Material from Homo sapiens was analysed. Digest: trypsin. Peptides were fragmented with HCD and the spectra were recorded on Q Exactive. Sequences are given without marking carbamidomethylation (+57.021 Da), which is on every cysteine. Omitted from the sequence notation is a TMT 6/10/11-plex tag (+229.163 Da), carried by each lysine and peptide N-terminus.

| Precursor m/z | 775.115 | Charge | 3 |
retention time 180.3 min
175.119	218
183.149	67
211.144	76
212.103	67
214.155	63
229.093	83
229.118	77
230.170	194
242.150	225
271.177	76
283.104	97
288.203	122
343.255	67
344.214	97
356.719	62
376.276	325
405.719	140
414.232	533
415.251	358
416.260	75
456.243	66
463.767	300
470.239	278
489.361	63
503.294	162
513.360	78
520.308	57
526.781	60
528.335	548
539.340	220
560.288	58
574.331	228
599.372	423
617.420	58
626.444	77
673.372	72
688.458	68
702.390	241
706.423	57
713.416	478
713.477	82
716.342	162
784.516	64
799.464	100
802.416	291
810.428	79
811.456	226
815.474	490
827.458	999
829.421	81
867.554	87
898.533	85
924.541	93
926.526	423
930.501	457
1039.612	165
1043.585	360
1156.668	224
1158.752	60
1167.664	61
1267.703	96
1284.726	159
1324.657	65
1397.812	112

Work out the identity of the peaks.
y1+ at 175.119, y2+ at 288.203, y3+ at 416.260, y4+ at 503.294, y5+ at 574.331, y6+ at 702.390, y7+ at 815.474, y8+ at 930.501, y9+ at 1043.585, y10+ at 1156.668, y11+ at 1284.726, y12+ at 1397.812, b1+ at 344.214, b2+ at 415.251, b3+ at 528.335, b4+ at 599.372, b5+ at 713.416, b6+ at 827.458, b7+ at 926.526, b8+ at 1039.612, b9+ at 1167.664, y2-NH3+ at 271.177, y11-NH3+ at 1267.703, b6-NH3+ at 810.428, a6+ at 799.464, a7+ at 898.533, int. LQ-CO at 214.155, int. NN at 229.093, int. LD at 229.118, int. LQ at 242.150, whole tag at 230.170

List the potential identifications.
NALANNVLQLLDIQASQLR
Est. probability: 0.99

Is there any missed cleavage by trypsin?
None were missed.